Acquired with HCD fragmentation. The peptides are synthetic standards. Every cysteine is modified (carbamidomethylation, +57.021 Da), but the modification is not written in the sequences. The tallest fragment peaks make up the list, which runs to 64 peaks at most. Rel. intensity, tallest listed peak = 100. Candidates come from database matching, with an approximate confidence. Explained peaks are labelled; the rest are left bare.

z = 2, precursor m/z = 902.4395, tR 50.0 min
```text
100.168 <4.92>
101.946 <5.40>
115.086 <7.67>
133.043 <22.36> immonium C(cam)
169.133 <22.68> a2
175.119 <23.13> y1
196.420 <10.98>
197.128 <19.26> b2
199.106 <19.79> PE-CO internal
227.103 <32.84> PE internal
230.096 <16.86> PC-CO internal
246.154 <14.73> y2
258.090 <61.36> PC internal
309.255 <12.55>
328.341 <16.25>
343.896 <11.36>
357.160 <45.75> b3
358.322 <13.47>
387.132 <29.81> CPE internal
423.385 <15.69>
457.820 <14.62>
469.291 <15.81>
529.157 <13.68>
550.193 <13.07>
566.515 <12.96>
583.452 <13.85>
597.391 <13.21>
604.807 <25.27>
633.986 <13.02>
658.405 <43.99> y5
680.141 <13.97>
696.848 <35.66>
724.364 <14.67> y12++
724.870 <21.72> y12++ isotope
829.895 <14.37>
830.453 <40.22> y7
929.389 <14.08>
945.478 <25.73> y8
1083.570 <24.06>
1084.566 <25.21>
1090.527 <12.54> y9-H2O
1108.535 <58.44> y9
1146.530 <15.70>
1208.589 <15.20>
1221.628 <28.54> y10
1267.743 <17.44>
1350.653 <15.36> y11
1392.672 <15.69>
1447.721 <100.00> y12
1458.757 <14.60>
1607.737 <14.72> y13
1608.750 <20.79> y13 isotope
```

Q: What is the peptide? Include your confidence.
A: VPCPEIYDGDWLLAR, 99%

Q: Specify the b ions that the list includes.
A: b2 and b3.

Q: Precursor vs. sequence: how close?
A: The m/z calculates to 902.4404, so the error is -0.9 ppm.

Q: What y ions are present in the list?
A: y1, y2, y5, y7, y8, y9, y10, y11, y12 and y13.

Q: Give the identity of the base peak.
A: Ion: y12. m/z: 1447.721. Corresponds to the last 12 residues (PEIYDGDWLLAR), charge 1+.